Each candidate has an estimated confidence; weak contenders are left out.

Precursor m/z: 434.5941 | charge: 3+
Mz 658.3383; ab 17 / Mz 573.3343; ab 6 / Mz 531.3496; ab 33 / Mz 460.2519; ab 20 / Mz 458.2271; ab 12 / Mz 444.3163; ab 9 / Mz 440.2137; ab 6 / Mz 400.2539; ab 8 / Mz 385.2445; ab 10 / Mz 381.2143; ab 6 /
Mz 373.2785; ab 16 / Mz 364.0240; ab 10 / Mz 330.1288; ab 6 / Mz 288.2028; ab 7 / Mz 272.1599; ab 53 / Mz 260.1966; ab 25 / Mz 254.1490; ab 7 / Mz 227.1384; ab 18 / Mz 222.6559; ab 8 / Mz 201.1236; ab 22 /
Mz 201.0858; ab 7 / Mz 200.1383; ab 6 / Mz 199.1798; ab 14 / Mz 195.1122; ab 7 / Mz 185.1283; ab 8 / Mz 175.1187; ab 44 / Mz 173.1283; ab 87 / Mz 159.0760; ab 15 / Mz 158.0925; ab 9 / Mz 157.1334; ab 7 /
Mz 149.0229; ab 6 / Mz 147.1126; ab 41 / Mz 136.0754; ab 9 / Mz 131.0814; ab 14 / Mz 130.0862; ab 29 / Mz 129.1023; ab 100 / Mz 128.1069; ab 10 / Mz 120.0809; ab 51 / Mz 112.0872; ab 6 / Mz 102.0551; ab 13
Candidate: SIKAEEISALIK [near certain]
PTMs: none | Elemental formula: C58H104N14O19 | Mass error: +0.2 ppm | Share of listed intensity explained: 62% | Cleavages seen: 8 of 11 | From protein: ATP synthase subunit alpha (atpA, A0A0B6AST7) | Position in protein: 2-13 | Order not fixed by the main ion series: S1-I2, K3-A4
Peak annotations:
Mz 658.3383; ab 17; annotation b6 / Mz 573.3343; ab 6; annotation ? / Mz 531.3496; ab 33; annotation y5 / Mz 460.2519; ab 20; annotation ? / Mz 458.2271; ab 12; annotation internal KAEE / Mz 444.3163; ab 9; annotation y4 / Mz 440.2137; ab 6; annotation ? / Mz 400.2539; ab 8; annotation b4 / Mz 385.2445; ab 10; annotation internal ISAL / Mz 381.2143; ab 6; annotation ? /
Mz 373.2785; ab 16; annotation y3 / Mz 364.0240; ab 10; annotation ? / Mz 330.1288; ab 6; annotation internal AEE / Mz 288.2028; ab 7; annotation ? / Mz 272.1599; ab 53; annotation internal ISA / Mz 260.1966; ab 25; annotation y2 / Mz 254.1490; ab 7; annotation internal ISA-H2O / Mz 227.1384; ab 18; annotation ? / Mz 222.6559; ab 8; annotation ? / Mz 201.1236; ab 22; annotation b2 /
Mz 201.0858; ab 7; annotation ? / Mz 200.1383; ab 6; annotation ? / Mz 199.1798; ab 14; annotation ? / Mz 195.1122; ab 7; annotation ? / Mz 185.1283; ab 8; annotation ? / Mz 175.1187; ab 44; annotation ? / Mz 173.1283; ab 87; annotation a2 / Mz 159.0760; ab 15; annotation ? / Mz 158.0925; ab 9; annotation ? / Mz 157.1334; ab 7; annotation ? /
Mz 149.0229; ab 6; annotation ? / Mz 147.1126; ab 41; annotation y1 / Mz 136.0754; ab 9; annotation ? / Mz 131.0814; ab 14; annotation ? / Mz 130.0862; ab 29; annotation y1-NH3 / Mz 129.1023; ab 100; annotation y1-H2O / Mz 128.1069; ab 10; annotation ? / Mz 120.0809; ab 51; annotation ? / Mz 112.0872; ab 6; annotation ? / Mz 102.0551; ab 13; annotation immonium E

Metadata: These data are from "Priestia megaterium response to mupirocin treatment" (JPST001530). The biological source of the sample is Priestia megaterium NBRC 15308 = ATCC 14581. Recorded for this sample: strain: NBRC 15308 (ATCC 14581). enzyme=trypsin. The peptides were measured on Q Exactive.